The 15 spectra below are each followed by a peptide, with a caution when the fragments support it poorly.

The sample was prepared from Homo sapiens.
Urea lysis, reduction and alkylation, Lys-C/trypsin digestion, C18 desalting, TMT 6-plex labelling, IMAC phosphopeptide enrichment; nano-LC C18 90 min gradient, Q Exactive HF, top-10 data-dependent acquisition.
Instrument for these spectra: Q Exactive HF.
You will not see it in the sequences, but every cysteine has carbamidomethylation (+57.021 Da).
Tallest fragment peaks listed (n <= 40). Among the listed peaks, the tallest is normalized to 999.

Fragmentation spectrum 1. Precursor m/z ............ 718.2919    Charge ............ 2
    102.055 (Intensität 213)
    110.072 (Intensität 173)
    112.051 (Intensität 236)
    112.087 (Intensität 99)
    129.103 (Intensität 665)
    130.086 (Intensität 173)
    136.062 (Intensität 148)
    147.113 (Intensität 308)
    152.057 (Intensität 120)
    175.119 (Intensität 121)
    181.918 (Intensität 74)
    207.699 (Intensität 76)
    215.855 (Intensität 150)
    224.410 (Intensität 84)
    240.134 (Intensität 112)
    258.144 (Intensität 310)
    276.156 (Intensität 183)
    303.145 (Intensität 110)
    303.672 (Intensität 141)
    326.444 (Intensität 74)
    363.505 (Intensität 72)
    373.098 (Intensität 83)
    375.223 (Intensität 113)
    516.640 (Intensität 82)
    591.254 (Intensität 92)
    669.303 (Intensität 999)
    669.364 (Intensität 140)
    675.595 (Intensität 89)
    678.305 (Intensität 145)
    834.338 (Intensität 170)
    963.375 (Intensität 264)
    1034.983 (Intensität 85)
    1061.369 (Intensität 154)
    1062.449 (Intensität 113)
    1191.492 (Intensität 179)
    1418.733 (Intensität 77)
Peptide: YRSDS[+79.9663]QDEVEK
Match probability: 0.65
Also possible: YRS[+79.9663]DSQDEVEK [0.35]
These differ only in where the modification sits.
Precursor neutral mass: 1434.569 Da
Annotation for the leading candidate: 147.113 is y1 | 276.156 is y2 | 375.223 is y3 | 1061.369 is b8 | 129.103 is y1-H2O | 130.086 is y1-NH3 | 258.144 is y2-H2O | 303.145 is b2-NH3 | 591.254 is b5-H3PO4 | 834.338 is b7-H3PO4 | 963.375 is b8-H3PO4 | 1062.449 is b9-H3PO4 | 1191.492 is b10-H3PO4 | 669.303 is precursor-H3PO4++ | 102.055 is imm E | 112.087 is imm R-NH3

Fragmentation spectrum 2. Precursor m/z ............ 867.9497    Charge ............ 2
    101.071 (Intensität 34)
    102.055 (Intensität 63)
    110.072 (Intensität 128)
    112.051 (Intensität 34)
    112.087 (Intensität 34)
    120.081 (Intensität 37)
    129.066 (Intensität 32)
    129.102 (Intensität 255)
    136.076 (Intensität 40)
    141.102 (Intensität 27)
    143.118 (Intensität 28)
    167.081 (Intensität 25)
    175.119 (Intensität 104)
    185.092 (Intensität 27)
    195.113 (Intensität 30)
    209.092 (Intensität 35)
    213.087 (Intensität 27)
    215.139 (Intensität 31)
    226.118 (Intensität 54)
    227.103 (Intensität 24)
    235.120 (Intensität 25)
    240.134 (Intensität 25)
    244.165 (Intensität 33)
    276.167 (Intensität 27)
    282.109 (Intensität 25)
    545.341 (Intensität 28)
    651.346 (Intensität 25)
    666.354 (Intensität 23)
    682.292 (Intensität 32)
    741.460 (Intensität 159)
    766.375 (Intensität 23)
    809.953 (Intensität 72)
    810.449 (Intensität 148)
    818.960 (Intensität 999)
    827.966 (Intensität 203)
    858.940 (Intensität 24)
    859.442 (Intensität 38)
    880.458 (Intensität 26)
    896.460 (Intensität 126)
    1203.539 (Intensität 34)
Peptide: no confident match
Precursor neutral mass: 1733.885 Da

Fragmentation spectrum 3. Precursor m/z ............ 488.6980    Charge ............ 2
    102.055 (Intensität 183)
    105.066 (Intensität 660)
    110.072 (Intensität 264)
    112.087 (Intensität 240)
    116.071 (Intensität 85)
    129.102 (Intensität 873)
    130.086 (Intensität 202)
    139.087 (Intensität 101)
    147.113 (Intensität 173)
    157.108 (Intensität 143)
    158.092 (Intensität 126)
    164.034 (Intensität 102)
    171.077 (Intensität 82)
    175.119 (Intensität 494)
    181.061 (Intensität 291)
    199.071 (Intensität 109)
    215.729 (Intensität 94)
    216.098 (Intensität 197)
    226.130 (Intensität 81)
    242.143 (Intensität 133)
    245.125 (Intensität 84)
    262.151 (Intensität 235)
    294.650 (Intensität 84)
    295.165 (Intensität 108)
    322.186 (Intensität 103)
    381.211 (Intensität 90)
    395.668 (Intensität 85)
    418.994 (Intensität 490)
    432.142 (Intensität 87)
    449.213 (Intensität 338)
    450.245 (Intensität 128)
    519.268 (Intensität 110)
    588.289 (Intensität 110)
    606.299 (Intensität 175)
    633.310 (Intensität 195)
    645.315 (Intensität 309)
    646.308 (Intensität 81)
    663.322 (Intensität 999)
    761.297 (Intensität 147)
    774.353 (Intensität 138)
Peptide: SQGSS[+79.9663]QFR
Match probability: 0.80
Also possible: SQGS[+79.9663]SQFR [0.20]
These differ only in where the modification sits.
Precursor neutral mass: 975.381 Da
Annotation for the leading candidate: 175.119 is y1 | 322.186 is y2 | 450.245 is y3 | 761.297 is y6 | 216.098 is b2 | 157.108 is y1-H2O | 158.092 is y1-NH3 | 519.268 is y4-H3PO4 | 606.299 is y5-H3PO4 | 663.322 is y6-H3PO4 | 199.071 is b2-NH3 | 245.125 is a3 | 112.087 is imm R-NH3

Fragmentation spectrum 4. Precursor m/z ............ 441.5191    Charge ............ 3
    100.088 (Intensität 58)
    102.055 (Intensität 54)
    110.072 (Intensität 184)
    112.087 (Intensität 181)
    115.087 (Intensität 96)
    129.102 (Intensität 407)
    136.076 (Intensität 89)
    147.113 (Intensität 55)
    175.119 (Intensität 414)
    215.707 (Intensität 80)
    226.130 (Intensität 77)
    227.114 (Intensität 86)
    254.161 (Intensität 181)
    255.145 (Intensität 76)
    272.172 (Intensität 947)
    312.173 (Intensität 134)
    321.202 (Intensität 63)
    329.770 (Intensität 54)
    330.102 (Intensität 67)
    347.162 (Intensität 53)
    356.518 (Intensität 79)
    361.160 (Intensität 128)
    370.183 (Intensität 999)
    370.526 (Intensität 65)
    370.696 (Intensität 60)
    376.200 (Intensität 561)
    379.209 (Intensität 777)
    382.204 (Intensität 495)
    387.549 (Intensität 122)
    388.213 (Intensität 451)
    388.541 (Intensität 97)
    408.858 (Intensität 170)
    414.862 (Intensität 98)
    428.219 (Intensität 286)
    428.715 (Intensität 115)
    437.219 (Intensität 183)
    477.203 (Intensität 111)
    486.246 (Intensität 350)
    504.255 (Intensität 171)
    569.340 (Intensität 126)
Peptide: SRGS[+79.9663]PRYS[+79.9663]PR
Match probability: 0.80
Also possible: S[+79.9663]RGSPRYS[+79.9663]PR [0.05]
These differ only in where the modification sits.
Precursor neutral mass: 1321.535 Da
Annotation for the leading candidate: 175.119 is y1 | 272.172 is y2 | 361.160 is b6++ | 254.161 is y2-H2O | 255.145 is y2-NH3 | 504.255 is y4-H3PO4 | 379.209 is y6-H3PO4++ | 226.130 is b2-H2O | 227.114 is b2-NH3 | 370.183 is b4-H3PO4 | 312.173 is b6-H3PO4++ | 477.203 is b8-H3PO4++ | 408.858 is precursor-H3PO4+++ | 112.087 is imm R-NH3 | 136.076 is imm Y

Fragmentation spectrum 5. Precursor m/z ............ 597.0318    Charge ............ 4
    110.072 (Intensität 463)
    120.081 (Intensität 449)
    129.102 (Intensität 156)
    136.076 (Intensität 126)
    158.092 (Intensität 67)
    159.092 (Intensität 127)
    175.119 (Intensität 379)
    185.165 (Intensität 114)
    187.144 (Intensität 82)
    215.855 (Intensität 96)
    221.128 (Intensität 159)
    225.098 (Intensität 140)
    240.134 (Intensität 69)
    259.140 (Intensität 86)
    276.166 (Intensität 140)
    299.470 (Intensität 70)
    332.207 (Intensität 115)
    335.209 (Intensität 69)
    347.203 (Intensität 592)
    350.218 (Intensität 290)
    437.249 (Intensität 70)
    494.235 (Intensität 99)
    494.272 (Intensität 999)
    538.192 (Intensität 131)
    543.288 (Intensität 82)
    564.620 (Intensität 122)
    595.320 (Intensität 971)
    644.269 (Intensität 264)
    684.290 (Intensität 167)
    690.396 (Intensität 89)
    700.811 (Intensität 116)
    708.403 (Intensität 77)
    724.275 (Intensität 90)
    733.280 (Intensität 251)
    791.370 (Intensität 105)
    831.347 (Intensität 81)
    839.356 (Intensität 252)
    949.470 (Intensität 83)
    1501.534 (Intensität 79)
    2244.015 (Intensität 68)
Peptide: unidentified
Precursor neutral mass: 2384.098 Da

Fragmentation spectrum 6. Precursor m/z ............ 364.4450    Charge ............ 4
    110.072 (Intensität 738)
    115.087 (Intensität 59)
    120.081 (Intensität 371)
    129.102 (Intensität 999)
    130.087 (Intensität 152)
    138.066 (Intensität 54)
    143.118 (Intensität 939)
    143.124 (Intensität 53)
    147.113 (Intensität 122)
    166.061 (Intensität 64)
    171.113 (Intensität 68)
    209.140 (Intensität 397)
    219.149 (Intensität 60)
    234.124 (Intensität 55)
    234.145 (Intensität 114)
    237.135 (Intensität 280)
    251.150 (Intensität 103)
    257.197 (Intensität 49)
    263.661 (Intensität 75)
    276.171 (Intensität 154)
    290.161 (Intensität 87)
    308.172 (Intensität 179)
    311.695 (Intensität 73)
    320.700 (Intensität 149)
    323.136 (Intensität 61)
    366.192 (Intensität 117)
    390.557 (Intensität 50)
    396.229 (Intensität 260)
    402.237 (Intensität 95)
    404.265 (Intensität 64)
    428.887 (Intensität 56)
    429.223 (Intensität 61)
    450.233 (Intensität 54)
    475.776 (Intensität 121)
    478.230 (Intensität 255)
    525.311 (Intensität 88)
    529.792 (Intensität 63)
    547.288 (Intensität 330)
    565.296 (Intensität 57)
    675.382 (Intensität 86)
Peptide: GIHVFKKPS[+79.9663]FSK
Match probability: 0.80
Also possible: GIHVFKKPSFS[+79.9663]K [0.20]
These differ only in where the modification sits.
Precursor neutral mass: 1453.751 Da
Annotation for the leading candidate: 147.113 is y1 | 234.145 is y2 | 323.136 is y5++ | 428.887 is y10+++ | 171.113 is b2 | 308.172 is b3 | 129.102 is y1-H2O | 130.087 is y1-NH3 | 450.233 is y4-H3PO4 | 547.288 is y5-H3PO4 | 675.382 is y6-H3PO4 | 475.776 is y8-H3PO4++ | 525.311 is y9-H3PO4++ | 565.296 is y9-H2O++ | 290.161 is b3-H2O | 143.118 is a2 | 209.140 is internal HV-CO | 237.135 is internal HV | 251.150 is internal IH | 257.197 is internal KK | 276.171 is internal FK | 404.265 is internal FKK | 110.072 is imm H | 120.081 is imm F | 429.223 is y10+++ 13C

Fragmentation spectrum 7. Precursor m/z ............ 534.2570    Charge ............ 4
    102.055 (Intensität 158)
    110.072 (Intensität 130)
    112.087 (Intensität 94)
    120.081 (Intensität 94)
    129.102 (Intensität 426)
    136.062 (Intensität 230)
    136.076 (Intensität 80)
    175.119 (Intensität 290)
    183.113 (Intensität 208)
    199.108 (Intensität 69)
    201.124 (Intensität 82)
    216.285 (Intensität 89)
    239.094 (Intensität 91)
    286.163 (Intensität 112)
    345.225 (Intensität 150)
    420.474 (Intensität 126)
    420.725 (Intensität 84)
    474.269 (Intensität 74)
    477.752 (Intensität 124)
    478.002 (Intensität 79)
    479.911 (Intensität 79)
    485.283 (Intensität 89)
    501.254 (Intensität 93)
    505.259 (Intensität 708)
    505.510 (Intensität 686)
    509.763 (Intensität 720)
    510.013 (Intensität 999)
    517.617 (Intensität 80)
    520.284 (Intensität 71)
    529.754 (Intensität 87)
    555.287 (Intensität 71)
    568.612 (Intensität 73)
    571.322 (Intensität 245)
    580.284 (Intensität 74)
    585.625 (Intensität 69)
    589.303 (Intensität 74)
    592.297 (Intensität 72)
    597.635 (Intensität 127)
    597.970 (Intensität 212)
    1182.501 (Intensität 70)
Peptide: no confident match
Precursor neutral mass: 2132.999 Da

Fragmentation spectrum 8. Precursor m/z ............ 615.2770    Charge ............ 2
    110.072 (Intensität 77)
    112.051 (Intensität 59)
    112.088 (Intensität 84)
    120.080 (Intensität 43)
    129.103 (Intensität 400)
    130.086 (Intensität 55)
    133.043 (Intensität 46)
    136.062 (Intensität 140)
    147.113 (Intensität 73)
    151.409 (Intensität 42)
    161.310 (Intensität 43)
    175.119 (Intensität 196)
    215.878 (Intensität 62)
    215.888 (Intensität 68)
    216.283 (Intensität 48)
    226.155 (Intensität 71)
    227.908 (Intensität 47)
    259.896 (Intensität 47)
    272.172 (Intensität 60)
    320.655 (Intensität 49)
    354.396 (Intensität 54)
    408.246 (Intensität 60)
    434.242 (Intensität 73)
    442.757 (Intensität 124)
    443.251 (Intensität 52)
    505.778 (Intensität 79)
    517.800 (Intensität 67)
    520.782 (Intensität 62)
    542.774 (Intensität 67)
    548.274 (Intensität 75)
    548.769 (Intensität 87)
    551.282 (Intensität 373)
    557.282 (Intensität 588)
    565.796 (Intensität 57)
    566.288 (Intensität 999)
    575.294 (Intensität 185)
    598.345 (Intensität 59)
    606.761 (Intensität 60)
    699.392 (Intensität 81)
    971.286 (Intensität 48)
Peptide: none found
Precursor neutral mass: 1228.539 Da

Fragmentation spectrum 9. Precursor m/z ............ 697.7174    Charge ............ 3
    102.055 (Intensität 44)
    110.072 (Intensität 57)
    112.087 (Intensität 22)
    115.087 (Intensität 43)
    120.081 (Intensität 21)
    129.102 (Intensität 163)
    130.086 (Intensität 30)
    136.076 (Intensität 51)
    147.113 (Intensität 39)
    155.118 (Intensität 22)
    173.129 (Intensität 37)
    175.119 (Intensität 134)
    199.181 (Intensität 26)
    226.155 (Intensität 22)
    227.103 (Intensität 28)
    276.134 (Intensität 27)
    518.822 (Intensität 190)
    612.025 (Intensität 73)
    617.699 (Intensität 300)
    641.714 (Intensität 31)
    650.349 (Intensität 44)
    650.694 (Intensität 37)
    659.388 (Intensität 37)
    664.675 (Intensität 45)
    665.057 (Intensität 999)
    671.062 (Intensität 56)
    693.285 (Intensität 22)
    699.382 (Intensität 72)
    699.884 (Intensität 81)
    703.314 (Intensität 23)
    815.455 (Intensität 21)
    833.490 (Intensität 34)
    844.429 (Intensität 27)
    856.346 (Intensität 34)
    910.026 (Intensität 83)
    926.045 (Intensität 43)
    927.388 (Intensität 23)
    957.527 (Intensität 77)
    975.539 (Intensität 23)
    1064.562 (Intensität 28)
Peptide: unassigned
Precursor neutral mass: 2090.130 Da

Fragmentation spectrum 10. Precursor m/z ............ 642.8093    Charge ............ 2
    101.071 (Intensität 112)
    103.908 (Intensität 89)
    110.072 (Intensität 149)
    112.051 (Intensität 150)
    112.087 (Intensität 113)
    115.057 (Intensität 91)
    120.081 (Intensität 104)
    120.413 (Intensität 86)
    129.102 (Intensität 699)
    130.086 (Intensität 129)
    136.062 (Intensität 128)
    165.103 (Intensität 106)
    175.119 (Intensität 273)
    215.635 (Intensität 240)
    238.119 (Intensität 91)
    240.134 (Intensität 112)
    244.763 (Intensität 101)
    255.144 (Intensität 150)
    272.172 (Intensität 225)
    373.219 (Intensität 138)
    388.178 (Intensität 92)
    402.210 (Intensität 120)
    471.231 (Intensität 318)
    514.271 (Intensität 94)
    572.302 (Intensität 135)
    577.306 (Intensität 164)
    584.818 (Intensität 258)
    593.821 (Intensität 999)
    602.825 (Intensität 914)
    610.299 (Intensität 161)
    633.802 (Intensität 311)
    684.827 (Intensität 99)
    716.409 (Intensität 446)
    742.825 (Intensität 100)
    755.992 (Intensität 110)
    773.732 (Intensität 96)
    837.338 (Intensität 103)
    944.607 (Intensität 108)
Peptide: not identified
Precursor neutral mass: 1283.604 Da

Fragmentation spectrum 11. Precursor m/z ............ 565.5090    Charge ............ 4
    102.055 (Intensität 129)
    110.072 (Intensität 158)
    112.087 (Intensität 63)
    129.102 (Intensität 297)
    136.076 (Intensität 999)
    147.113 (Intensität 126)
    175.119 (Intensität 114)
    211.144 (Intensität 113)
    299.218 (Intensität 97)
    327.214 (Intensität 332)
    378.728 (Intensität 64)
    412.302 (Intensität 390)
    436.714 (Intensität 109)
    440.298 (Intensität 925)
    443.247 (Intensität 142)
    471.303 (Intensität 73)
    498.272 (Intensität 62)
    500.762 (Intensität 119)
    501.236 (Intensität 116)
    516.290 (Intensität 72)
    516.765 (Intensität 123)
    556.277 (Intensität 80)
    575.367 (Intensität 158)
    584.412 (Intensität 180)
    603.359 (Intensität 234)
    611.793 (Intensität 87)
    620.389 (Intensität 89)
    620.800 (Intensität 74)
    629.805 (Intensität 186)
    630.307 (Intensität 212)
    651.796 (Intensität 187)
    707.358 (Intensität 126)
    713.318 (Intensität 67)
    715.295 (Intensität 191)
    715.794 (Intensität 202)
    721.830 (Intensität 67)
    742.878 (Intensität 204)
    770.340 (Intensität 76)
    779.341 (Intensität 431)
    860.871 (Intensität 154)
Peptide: no peptide assigned
Precursor neutral mass: 2258.007 Da

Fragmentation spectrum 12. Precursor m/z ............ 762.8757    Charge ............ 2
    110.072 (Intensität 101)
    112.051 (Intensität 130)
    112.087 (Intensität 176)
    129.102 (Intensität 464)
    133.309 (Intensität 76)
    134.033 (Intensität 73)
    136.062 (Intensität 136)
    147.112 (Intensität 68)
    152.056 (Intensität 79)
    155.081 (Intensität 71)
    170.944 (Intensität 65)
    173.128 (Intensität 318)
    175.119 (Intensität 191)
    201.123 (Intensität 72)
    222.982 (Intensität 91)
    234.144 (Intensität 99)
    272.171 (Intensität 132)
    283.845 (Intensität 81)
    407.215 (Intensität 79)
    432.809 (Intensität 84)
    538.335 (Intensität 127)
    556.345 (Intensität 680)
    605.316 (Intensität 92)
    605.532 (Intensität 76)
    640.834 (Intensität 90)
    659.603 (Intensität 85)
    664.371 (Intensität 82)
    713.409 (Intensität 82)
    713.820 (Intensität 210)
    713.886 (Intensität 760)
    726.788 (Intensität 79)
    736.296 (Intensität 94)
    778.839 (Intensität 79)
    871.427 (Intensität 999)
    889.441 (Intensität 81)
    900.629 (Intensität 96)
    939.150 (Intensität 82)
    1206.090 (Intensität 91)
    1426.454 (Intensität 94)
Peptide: no confident match
Precursor neutral mass: 1523.737 Da

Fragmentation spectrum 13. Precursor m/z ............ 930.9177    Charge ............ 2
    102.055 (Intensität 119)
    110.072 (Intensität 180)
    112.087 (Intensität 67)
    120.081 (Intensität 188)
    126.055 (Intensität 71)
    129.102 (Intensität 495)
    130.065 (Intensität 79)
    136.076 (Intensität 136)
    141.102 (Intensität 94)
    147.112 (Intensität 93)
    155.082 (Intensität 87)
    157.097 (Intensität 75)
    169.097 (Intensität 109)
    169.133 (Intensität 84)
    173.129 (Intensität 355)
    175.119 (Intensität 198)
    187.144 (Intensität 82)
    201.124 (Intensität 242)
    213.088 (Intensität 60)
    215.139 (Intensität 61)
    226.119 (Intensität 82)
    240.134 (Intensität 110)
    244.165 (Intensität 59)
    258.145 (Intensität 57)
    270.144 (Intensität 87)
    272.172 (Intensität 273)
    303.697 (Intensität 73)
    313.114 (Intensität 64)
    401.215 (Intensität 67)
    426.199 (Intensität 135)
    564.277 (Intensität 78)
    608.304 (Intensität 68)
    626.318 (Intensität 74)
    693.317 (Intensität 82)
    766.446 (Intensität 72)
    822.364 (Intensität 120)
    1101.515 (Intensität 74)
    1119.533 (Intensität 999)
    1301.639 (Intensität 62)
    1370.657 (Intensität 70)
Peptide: TVSSSS[+79.9663]LPSLEEYEPR
Match probability: 0.60
Also possible: TVS[+79.9663]SSSLPSLEEYEPR [0.15]; TVSSS[+79.9663]SLPSLEEYEPR [0.10]; TVSS[+79.9663]SSLPSLEEYEPR [0.10]
These differ only in where the modification sits.
Precursor neutral mass: 1859.821 Da
Annotation for the leading candidate: 175.119 is y1 | 272.172 is y2 | 401.215 is y3 | 564.277 is y4 | 693.317 is y5 | 822.364 is y6 | 1119.533 is y9 | 201.124 is b2 | 1101.515 is y9-H2O | 608.304 is y10-NH3++ | 1301.639 is y11-H3PO4 | 270.144 is b3-H2O | 173.129 is a2 | 102.055 is imm E | 112.087 is imm R-NH3 | 136.076 is imm Y

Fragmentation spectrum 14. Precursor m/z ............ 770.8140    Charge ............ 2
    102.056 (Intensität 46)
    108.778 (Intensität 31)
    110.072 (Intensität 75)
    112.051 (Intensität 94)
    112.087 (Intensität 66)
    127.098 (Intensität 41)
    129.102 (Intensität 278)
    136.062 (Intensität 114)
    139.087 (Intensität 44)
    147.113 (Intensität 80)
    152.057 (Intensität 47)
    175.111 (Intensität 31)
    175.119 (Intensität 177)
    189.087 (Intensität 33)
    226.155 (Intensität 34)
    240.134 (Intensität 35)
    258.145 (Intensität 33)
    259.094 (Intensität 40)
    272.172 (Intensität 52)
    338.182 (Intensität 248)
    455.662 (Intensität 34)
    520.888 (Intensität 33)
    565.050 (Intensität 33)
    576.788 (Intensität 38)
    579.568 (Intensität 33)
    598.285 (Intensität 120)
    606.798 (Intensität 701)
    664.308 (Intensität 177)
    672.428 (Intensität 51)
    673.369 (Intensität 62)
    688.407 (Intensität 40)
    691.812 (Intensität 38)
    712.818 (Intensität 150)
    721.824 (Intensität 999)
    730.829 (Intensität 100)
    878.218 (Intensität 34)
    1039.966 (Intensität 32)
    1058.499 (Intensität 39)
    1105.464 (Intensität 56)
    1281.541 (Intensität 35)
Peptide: no reliable match
Precursor neutral mass: 1539.613 Da

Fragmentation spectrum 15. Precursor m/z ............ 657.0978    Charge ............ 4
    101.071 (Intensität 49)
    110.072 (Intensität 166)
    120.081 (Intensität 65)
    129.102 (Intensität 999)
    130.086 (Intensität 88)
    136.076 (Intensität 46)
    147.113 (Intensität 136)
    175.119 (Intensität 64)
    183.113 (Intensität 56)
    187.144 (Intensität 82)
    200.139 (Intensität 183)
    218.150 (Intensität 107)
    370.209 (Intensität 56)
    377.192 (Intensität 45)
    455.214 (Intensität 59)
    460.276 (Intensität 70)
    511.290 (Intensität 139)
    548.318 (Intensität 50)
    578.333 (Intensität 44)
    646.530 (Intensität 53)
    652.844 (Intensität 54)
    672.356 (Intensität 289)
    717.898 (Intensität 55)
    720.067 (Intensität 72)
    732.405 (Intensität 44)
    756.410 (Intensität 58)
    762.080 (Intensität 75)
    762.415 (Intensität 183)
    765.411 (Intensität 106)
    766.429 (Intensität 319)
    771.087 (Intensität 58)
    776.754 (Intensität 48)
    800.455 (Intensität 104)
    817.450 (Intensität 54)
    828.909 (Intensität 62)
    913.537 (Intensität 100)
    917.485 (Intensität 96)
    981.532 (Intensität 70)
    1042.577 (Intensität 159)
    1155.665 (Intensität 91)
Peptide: AKTS[+79.9663]PVKSNTPAAHLEIKPDELAK
Match probability: 0.80
Also possible: AKT[+79.9663]SPVKSNTPAAHLEIKPDELAK [0.10]
These differ only in where the modification sits.
Precursor neutral mass: 2624.362 Da
Annotation for the leading candidate: 147.113 is y1 | 218.150 is y2 | 460.276 is y4 | 672.356 is y6 | 800.455 is y7 | 913.537 is y8 | 1042.577 is y9 | 1155.665 is y10 | 578.333 is y10++ | 717.898 is y13++ | 766.429 is y14++ | 511.290 is y14+++ | 917.485 is y17++ | 981.532 is y18++ | 720.067 is y20+++ | 200.139 is b2 | 129.102 is y1-H2O | 130.086 is y1-NH3 | 183.113 is b2-NH3 | 370.209 is b4-H3PO4 | 652.844 is precursor-NH3++++ | 377.192 is internal PAAH | 455.214 is internal PDEL | 110.072 is imm H